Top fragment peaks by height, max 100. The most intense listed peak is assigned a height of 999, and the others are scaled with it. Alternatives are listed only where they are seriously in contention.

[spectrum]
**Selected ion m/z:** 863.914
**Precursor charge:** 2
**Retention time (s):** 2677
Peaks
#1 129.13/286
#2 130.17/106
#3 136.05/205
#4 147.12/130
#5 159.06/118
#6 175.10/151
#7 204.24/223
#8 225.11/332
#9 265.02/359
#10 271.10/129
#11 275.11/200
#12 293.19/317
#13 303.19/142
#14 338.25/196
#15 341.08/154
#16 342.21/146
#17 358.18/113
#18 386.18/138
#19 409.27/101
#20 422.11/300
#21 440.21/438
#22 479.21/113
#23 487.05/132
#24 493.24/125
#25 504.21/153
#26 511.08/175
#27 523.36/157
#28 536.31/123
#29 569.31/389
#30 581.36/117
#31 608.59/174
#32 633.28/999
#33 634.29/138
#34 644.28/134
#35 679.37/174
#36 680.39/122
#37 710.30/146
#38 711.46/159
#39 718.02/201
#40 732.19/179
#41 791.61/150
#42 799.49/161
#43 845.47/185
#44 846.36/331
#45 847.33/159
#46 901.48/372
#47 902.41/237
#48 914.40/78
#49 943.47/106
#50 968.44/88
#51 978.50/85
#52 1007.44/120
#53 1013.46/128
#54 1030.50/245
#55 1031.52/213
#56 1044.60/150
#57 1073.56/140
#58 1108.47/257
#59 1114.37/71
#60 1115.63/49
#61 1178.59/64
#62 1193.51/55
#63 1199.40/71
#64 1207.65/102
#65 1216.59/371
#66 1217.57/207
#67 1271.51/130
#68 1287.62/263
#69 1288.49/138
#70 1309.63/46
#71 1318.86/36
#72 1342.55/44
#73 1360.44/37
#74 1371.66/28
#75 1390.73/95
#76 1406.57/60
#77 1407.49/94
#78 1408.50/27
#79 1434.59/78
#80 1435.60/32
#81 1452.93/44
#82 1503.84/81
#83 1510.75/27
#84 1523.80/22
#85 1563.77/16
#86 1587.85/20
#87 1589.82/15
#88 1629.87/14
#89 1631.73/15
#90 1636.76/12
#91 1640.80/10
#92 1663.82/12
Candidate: EYFAWEGEFKHVGK
P(correct): 0.99
Mods: none; Elemental formula: C83H111N19O22; Bonds covered: 9 of 13; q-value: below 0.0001
Marked peaks: {"147.12": "y1", "204.24": "y2", "303.19": "y3", "901.48": "y8", "1030.50": "y9", "1216.59": "y10", "1287.62": "y11", "1434.59": "y12", "718.02": "y12^2", "799.49": "y13^2", "293.19": "b2", "511.08": "b4", "1523.80": "b12", "129.13": "y1-H2O", "1013.46": "y9-NH3", "275.11": "b2-H2O", "422.11": "b3-H2O", "493.24": "b4-H2O", "679.37": "b5-H2O", "1406.57": "b11-H2O", "1407.49": "b11-NH3", "265.02": "a2", "440.21": "y4 or b3", "644.28": "y11^2 or b10^2", "136.05": "immonium Y", "159.06": "immonium W", "902.41": "y8 iso1", "1217.57": "y10 iso1", "1288.49": "y11 iso1", "1408.50": "b11-NH3 iso1", "1435.60": "y12 iso1"}

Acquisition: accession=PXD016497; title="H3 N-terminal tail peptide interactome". Taxonomy: Xenopus laevis. Sample details: material: egg extract; extract: biotinylated H3.3 N-terminal tail peptide pull-down, streptavidin beads. Enzyme: trypsin. The spectra come from Orbitrap Fusion, and fragmentation was by HCD. Low-resolution MS/MS; allow 0.5 m/z on fragment masses.